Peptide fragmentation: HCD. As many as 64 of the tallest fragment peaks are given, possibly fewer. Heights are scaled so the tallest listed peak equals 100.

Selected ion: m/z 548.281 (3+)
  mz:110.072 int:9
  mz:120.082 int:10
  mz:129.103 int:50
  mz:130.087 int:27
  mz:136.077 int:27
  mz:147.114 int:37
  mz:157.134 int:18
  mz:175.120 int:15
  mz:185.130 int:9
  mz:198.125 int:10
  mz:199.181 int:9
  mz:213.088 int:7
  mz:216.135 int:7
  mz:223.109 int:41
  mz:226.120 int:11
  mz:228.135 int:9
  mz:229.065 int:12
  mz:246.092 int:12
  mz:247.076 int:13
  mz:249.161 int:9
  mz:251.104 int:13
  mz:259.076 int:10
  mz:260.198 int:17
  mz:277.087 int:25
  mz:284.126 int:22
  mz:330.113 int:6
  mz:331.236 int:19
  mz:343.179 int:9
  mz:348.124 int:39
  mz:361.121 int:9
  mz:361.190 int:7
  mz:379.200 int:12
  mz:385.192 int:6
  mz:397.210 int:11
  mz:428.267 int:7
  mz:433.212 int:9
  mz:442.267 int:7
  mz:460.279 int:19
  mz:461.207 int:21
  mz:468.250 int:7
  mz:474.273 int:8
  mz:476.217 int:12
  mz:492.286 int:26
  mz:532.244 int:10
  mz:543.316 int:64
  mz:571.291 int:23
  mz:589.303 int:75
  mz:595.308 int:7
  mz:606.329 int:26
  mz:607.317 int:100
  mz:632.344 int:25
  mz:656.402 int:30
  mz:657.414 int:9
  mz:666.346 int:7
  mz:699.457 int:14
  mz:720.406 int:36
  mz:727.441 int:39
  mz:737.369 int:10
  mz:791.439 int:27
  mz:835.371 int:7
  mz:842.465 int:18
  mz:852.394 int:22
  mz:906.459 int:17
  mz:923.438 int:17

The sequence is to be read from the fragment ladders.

Precursor: m/z 548.281; charge: 3+; neutral mass: 1641.821 Da.

Stepping through the y ions from the C-terminus, beginning from water plus a proton (19.018):
y1 147.114: +128.096 = K
y2 260.198: +113.084 = L/I
y3 331.236: +71.038 = A
y4 460.279: +129.043 = E
y5 607.317: +147.038 = M(+15.99)
y6 720.406: +113.089 = L/I
y7 791.439: +71.033 = A
y8 906.459: +115.020 = D
Remainder from the last y ion to MH+: 736.37 = a gap that this step does not resolve

b-ion series, N-terminus onward, starting at 1.007 (a proton):
b2 216.135: +215.128 = a gap that may be K + S (this step gives no order)
b3 379.200: +163.065 = Y
b4 492.286: +113.086 = L/I
b5 606.329: +114.043 = N
b6 737.369: +131.040 = M
b7 852.394: +115.025 = D
b8 923.438: +71.044 = A

Result: (215.128 Da)YLNMDALM(ox)EALK, incomplete where a mass is shown. Each L may be isoleucine.

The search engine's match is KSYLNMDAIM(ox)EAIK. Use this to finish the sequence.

215.128 Da is KS, whose residues add up to 215.127.
Calculated mass 1641.811 Da; observed 1641.821 Da.

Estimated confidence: 99%
Matched peaks: 129.10: y1-18; 130.09: y1-17; 136.08: immonium Y; 147.11: y1; 157.13: int(AI-28); 185.13: int(AI); 198.13: b2-18; 216.14: b2; 223.11: int(SY-28); 228.14: int(LN); 246.09: int(NM); 247.08: int(MD); 251.10: int(SY); 259.08: int(M(ox)E-18); 260.20: y2; 277.09: int(M(ox)E); 330.11: int(M(ox)EA-18); 331.24: y3; 348.12: int(M(ox)EA); 361.12: int(NMD); 361.19: b3-18; 379.20: b3; 442.27: y4-18; 460.28: y4; 461.21: int(AIM(ox)E); 474.27: b4-18; 492.29: b4; 543.32: y5-64; 589.30: b5-17; 606.33: b5; 607.32: y5; 656.40: y6-64; 720.41: y6; 727.44: y7-64; 737.37: b6; 791.44: y7; 835.37: b7-17; 842.47: y8-64; 852.39: b7; 906.46: y8; 923.44: b8